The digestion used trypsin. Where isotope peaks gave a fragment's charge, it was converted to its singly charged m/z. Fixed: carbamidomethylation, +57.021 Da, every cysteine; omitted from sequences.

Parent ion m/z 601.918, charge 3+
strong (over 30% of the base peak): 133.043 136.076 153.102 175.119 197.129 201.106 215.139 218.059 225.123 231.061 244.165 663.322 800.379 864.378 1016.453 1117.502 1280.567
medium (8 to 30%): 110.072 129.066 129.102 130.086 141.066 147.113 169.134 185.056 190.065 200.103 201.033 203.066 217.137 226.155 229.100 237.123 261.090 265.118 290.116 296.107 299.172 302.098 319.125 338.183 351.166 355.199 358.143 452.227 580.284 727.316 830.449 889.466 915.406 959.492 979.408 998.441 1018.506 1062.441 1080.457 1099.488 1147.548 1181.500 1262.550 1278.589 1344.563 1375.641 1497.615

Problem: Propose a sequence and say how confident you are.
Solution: ELGCYTTDHM(ox)QNYR
Estimated confidence: 0.99

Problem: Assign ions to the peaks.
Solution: 110.072 [H immonium], 133.043 [C(cam) immonium], 136.076 [Y immonium], 175.119 [y1+], 215.139 [a2+], 225.123 [b2-H2O+], 338.183 [y2+], 452.227 [y3+], 580.284 [y4+], 663.322 [y5-CH4SO+], 727.316 [y5+], 800.379 [y6-CH4SO+], 864.378 [y6+], 915.406 [y7-CH4SO+], 979.408 [y7+], 1016.453 [y8-CH4SO+], 1062.441 [y8-H2O+], 1080.457 [y8+], 1117.502 [y9-CH4SO+], 1181.500 [y9+], 1280.567 [y10-CH4SO+], 1344.563 [y10+], 1497.615 [y12-CH4SO+]

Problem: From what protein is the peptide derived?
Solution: Myosin-I heavy chain isoform X1 (LOC118275869, A0A9R0EQR9, Spodoptera frugiperda), residues 81 to 94; the same sequence is also encoded elsewhere (other genes: 2).